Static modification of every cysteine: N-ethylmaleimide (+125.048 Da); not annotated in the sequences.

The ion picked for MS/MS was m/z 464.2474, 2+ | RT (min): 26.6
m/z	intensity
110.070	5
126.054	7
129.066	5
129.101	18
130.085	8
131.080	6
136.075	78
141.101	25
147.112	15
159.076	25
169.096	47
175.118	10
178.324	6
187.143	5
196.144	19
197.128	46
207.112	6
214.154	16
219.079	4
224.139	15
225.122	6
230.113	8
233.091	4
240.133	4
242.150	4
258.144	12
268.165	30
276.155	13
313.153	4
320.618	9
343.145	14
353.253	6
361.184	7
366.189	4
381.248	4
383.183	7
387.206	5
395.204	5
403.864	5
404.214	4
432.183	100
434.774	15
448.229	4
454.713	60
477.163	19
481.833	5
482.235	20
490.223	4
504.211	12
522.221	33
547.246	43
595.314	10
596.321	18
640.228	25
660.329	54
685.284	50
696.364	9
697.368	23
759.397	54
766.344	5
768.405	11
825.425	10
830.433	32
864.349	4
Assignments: 141.101 is a2, 169.096 is b2, 175.118 is y1, 268.165 is b3, 353.253 is a4, 361.184 is y3, 381.248 is b4, 490.223 is y4, 547.246 is y5, 660.329 is y6, 759.397 is y7, 830.433 is y8
Candidate sequences: {"PAVLGEGER": "firm, 99%"}
Modifications: none; Elemental formula: C39H66N12O14; Calculated mass: 926.4821 Da; Mass error: -2.0 ppm; Intensity explained: 28%

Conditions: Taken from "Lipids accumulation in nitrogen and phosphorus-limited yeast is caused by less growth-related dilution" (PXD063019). Species in the dataset: Yarrowia lipolytica and Rhodotorula toruloides. Sample details: strain: IFO0880; material: cells; method: label-free data-dependent acquisition, Orbitrap Fusion Lumos. The digestion used trypsin. Fragment ions were generated by HCD.